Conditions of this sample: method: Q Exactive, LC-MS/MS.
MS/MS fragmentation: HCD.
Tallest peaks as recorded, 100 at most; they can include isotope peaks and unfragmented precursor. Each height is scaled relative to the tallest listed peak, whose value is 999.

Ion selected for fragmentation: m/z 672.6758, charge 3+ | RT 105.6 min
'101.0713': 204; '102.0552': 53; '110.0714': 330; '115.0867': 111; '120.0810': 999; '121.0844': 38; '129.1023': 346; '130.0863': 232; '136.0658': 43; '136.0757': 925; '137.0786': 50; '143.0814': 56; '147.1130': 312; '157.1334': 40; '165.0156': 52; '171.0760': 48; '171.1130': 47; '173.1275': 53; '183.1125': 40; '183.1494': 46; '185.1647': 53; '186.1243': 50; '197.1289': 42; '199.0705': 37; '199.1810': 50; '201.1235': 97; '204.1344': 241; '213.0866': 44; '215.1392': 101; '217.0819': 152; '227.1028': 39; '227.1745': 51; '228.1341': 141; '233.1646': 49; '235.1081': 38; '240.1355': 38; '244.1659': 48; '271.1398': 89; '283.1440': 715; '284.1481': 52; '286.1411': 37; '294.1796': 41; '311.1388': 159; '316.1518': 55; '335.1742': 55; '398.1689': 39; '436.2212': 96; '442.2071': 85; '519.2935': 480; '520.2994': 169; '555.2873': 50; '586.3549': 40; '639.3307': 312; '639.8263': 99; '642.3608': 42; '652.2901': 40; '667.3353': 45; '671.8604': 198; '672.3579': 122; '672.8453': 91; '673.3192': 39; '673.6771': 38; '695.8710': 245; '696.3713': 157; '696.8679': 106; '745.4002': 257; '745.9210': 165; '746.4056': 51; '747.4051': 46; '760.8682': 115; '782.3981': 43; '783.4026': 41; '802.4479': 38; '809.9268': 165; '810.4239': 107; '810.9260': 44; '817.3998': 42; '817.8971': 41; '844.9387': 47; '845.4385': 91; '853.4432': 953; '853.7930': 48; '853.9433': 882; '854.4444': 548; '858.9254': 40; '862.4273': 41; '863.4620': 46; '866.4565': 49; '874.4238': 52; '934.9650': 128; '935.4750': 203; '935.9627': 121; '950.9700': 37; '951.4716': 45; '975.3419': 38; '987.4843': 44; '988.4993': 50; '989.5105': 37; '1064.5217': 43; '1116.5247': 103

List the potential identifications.
1) FYSEVLGRPTTLSETMGK, probability 99%

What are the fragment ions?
[(147.1130, "y1"), (204.1344, "y2"), (335.1742, "y3"), (436.2212, "y4"), (652.2901, "y6"), (1064.5217, "y10"), (639.3307, "y12^2+"), (695.8710, "y13^2+"), (745.4002, "y14^2+"), (809.9268, "y15^2+"), (853.4432, "y16^2+"), (934.9650, "y17^2+"), (311.1388, "b2"), (398.1689, "b3"), (129.1023, "y1-H2O"), (130.0863, "y1-NH3"), (186.1243, "y2-H2O"), (844.9387, "y16-NH3^2+"), (935.4750, "b8-NH3"), (782.3981, "b14-NH3^2+"), (283.1440, "a2"), (171.1130, "internal LG"), (173.1275, "internal LS-CO"), (183.1125, "internal LS-H2O"), (197.1289, "internal TL-H2O"), (199.0705, "internal SE-H2O"), (201.1235, "internal LS"), (215.1392, "internal TL"), (217.0819, "internal SE"), (316.1518, "internal SEV"), (102.0552, "Imm-E"), (120.0810, "Imm-F"), (136.0757, "Imm-Y"), (121.0844, "Imm-F 13C"), (137.0786, "Imm-Y 13C"), (284.1481, "a2 13C"), (639.8263, "y12^2+ 13C"), (696.3713, "y13^2+ 13C"), (696.8679, "y13^2+ 13C2"), (810.4239, "y15^2+ 13C"), (810.9260, "y15^2+ 13C2"), (845.4385, "y16-NH3^2+ 13C"), (853.9433, "y16^2+ 13C"), (854.4444, "y16^2+ 13C2")]

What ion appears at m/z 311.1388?
That's b2 at m/z 311.1388, in other words the first 2 residues (FY), charge 1+.

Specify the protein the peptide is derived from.
UDP-glucuronosyltransferase 2B7 (UGT2B7, P16662), residues 235 to 252.

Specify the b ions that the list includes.
b2 and b3.